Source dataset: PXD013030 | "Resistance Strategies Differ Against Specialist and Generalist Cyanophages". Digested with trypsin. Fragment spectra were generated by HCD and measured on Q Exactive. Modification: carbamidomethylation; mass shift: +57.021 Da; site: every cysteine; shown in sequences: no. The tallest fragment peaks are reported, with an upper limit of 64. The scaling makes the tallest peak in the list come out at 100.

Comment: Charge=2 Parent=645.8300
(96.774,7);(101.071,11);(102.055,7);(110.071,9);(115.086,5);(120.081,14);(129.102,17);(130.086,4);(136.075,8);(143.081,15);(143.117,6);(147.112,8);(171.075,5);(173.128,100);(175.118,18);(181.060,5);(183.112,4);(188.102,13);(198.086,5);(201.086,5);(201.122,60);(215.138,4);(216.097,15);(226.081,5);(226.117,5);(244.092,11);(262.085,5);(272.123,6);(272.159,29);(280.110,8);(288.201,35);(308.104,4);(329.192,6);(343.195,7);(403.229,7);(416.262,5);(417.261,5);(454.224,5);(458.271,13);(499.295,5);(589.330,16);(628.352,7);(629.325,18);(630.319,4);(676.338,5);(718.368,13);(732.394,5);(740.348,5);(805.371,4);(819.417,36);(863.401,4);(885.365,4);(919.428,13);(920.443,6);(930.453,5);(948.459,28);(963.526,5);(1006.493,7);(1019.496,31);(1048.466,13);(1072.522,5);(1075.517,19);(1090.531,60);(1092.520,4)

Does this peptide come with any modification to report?
No, nothing to report.

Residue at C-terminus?
Arginine (R)

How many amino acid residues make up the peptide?
Number of residues: 12.

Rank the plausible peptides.
TVAAETESVDIR, 99%

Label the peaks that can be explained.
a2	173.128
b2	201.122
y10	1090.531
y7	819.417
y2	288.201
y9	1019.496
b3	272.159
y8	948.459
y1	175.118
y5	589.330
AA internal	143.081
y6	718.368
y3	403.229
imm. E	102.055
b4	343.195
AAE internal	272.123
AA-CO internal	115.086
y8-H2O	930.453
b5-H2O	454.224
AE internal	201.086
y10-H2O	1072.522
b2-H2O	183.112